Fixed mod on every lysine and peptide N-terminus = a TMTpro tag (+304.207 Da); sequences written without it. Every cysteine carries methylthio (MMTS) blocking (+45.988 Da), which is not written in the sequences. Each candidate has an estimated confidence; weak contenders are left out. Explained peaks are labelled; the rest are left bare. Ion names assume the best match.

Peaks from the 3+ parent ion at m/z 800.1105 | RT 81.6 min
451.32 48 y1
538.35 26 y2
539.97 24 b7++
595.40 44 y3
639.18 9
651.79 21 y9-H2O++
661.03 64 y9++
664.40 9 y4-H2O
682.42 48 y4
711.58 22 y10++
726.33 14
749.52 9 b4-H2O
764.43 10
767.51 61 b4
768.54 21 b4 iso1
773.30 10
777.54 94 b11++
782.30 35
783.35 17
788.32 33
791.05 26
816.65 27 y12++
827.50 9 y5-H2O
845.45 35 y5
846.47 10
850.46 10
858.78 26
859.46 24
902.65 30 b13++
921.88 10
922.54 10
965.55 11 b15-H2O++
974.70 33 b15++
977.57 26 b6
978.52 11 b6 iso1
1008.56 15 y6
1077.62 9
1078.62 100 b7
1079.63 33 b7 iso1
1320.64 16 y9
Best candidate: IFTTPLTPSQYYSGSK
Estimated probability: 99%
Alternative assignments: nothing close
Molecular formula: C99[13C]14H174N20[15N]4O32
Precursor mass error: +0.8 ppm
Bond coverage: 9 of 15
Protein: Centromere protein F (CENPF, P49454)
Protein positions: 148-163
Taxon: Homo sapiens
Order not fixed by the main ion series: I1-T4, P5-L6, P8-Q10

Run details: The sample was prepared from Homo sapiens. Sample details: strain: neuroblastoma cell line expressing inducible ALK-BirA*; material: cells; extract: streptavidin pull-down of biotinylated proteins. For digestion, trypsin was used. These are CID spectra acquired on Orbitrap Fusion Lumos. Fragment tolerance: 0.5 m/z.